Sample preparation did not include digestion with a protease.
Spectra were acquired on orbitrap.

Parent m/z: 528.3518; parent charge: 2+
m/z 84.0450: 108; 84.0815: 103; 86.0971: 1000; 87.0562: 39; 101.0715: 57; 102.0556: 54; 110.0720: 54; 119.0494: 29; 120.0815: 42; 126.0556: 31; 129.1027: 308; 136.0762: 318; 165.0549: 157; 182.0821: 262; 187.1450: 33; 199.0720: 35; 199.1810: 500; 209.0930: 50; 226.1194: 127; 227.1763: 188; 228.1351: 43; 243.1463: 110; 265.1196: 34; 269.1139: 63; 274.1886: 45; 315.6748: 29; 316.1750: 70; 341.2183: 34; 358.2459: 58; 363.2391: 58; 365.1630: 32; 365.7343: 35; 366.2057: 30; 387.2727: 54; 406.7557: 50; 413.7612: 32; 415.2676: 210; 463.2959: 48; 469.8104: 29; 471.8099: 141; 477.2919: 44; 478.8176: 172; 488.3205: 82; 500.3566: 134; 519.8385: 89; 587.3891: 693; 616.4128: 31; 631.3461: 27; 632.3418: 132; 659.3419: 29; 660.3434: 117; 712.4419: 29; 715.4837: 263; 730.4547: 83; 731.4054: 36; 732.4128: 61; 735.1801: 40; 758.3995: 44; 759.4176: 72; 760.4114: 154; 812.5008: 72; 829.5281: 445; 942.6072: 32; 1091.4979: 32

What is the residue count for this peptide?
Length: 9 residues.

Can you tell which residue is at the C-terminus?
V (valine).

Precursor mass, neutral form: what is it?
1054.689 Da; that is (m/z − 1.00728) times 2.

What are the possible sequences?
- LLNKSIIRV | 0.99

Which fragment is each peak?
[(84.0815, "imm K-NH3"), (86.0971, "imm L/I"), (87.0562, "imm N"), (199.1810, "a2"), (227.1763, "b2"), (228.1351, "LN internal"), (243.1463, "NK internal"), (274.1886, "y2"), (341.2183, "b3"), (358.2459, "y6++"), (387.2727, "y3"), (406.7557, "y7-NH3++"), (415.2676, "y7++"), (463.2959, "y8-NH3++"), (469.8104, "b8++"), (471.8099, "y8++"), (500.3566, "y4"), (519.8385, "p-NH3++"), (587.3891, "y5"), (715.4837, "y6"), (812.5008, "y7-NH3"), (829.5281, "y7"), (942.6072, "y8")]

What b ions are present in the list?
b2, b3 and b8.

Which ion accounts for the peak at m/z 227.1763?
m/z 227.1763 is due to b2, that is, the first 2 residues (LL), charge 1+.

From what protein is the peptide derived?
DNA replication licensing factor MCM6 (MCM6, Q14566), residues 651 to 659.

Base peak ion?
m/z 86.0971: imm L/I, the immonium ion of leucine or isoleucine.